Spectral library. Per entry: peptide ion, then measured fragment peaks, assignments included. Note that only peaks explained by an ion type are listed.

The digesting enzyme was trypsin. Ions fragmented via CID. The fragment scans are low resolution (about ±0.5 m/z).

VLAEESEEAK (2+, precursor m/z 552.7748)
185.1 Th, 11 "a2"
200.1 Th, 4 "y2-H2O"
213.1 Th, 13 "b2"
284.2 Th, 3 "b3"
329.3 Th, 3 "y3-H2O"
413.3 Th, 4 "b4"
476.3 Th, 3 "y4"
503.3 Th, 7 "y9 2+"
524.4 Th, 2 "b5-H2O"
543.5 Th, 39 "precursor-H2O 2+"
563.3 Th, 6 "y5"
629.4 Th, 1 "b6"
692.4 Th, 14 "y6"
693.4 Th, 2 "y6 isotope"
821.4 Th, 19 "y7"
822.4 Th, 4 "y7 isotope"
874.5 Th, 3 "y8-H2O"
887.4 Th, 3 "b8"
892.5 Th, 100 "y8"
893.5 Th, 17 "y8 isotope"
940.5 Th, 1 "b9-H2O"
1005.6 Th, 5 "y9"
Estimated probability: 99%

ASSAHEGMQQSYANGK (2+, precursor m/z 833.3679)
318.1 Th, 10 "y3"
389.2 Th, 16 "y4"
454.1 Th, 14 "b5"
552.3 Th, 17 "y5"
565.2 Th, 10 "b6-H2O"
583.3 Th, 41 "b6"
621.4 Th, 15 "y6-H2O"
639.3 Th, 28 "y6"
675.4 Th, 88 "y12 2+"
711.0 Th, 29 "y13 2+"
743.5 Th, 10 "a8"
745.6 Th, 10 "y14-H2O 2+"
750.4 Th, 12 "y7-NH3"
754.5 Th, 36 "y14 2+"
767.3 Th, 22 "y7"
771.4 Th, 29 "b8"
824.6 Th, 81 "precursor-H2O 2+"
895.5 Th, 18 "y8"
899.4 Th, 28 "b9"
1026.5 Th, 16 "y9"
1027.4 Th, 35 "b10"
1028.4 Th, 10 "b10 isotope"
1066.5 Th, 14 "y10-NH3"
1083.5 Th, 100 "y10"
1084.6 Th, 34 "y10 isotope"
1114.5 Th, 17 "b11"
1212.5 Th, 53 "y11"
1213.6 Th, 26 "y11 isotope"
1259.6 Th, 17 "b12-H2O"
1277.5 Th, 20 "b12"
1278.5 Th, 15 "b12 isotope"
1348.6 Th, 26 "b13"
1349.7 Th, 32 "y12"
1350.6 Th, 9 "y12 isotope"
1462.7 Th, 19 "b14"
1463.6 Th, 11 "b14 isotope"
Estimated probability: 99%

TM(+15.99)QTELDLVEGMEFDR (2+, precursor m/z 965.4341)
566.3 Th, 25 "y4"
607.4 Th, 21 "b5"
754.5 Th, 82 "y6"
755.5 Th, 27 "y6 isotope"
835.5 Th, 43 "b7"
883.5 Th, 100 "y7"
884.5 Th, 36 "y7 isotope"
930.6 Th, 33 "b8-H2O"
931.6 Th, 35 "b8-NH3"
982.5 Th, 47 "y8"
983.5 Th, 24 "y8 isotope"
1047.6 Th, 50 "b9"
1048.6 Th, 27 "b9 isotope"
1095.7 Th, 41 "y9"
1096.8 Th, 26 "y9 isotope"
1210.8 Th, 42 "y10"
1211.7 Th, 40 "y10 isotope"
1323.8 Th, 42 "y11"
1324.7 Th, 36 "y11 isotope"
Estimated probability: 99%

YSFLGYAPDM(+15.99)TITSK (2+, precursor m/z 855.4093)
335.2 Th, 4 "y3"
398.0 Th, 4 "b3"
483.2 Th, 4 "a4"
511.0 Th, 6 "b4"
550.0 Th, 12 "b5-H2O"
568.4 Th, 9 "b5"
656.9 Th, 5 "y12 2+"
678.3 Th, 4 "y6-H2O"
696.4 Th, 4 "y6"
703.3 Th, 8 "a6"
713.2 Th, 13 "b6-H2O"
731.0 Th, 43 "b6"
784.3 Th, 18 "b7-H2O"
802.3 Th, 38 "b7"
846.5 Th, 23 "precursor-H2O 2+"
908.4 Th, 100 "y8"
979.4 Th, 81 "y9"
980.3 Th, 3 "y9 isotope"
1142.4 Th, 21 "y10"
1199.4 Th, 39 "y11"
1312.5 Th, 6 "y12"
1375.4 Th, 16 "b12"
1476.6 Th, 4 "b13"
Estimated probability: 99%